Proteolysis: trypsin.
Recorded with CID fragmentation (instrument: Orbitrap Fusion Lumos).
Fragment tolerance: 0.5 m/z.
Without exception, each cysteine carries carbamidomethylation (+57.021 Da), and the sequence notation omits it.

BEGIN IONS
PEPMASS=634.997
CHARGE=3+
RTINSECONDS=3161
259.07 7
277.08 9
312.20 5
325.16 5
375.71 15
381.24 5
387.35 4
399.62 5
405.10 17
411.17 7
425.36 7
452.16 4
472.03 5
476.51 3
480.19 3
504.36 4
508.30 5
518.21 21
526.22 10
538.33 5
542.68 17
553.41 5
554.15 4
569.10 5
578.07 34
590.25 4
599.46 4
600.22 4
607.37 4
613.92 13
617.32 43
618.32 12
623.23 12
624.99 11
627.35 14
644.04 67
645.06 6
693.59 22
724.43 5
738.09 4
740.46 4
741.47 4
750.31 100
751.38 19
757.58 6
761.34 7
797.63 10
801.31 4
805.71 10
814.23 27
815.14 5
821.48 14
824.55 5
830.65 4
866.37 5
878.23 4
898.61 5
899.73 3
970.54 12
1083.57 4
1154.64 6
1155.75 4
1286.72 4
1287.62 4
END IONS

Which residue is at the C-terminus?
Arginine, i.e. R.

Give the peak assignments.
y2 (312.20), y3 (425.36), y4 (526.22), y5 (627.35), y6 (740.46), y7 (797.63), y8 (898.61), y12 (1286.72), y12^2+ (644.04), y13^2+ (693.59), y14^2+ (750.31), y15^2+ (814.23), b2 (277.08), b3 (405.10), b4 (518.21), b5 (617.32), y4-H2O (508.30), b2-H2O (259.07), b5-NH3 (600.22), b5 13C (618.32), y8 13C (899.73), y12 13C (1287.62)

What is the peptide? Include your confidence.
M(+15.99)EQLVPGFSTGLTTIHR, probability 0.99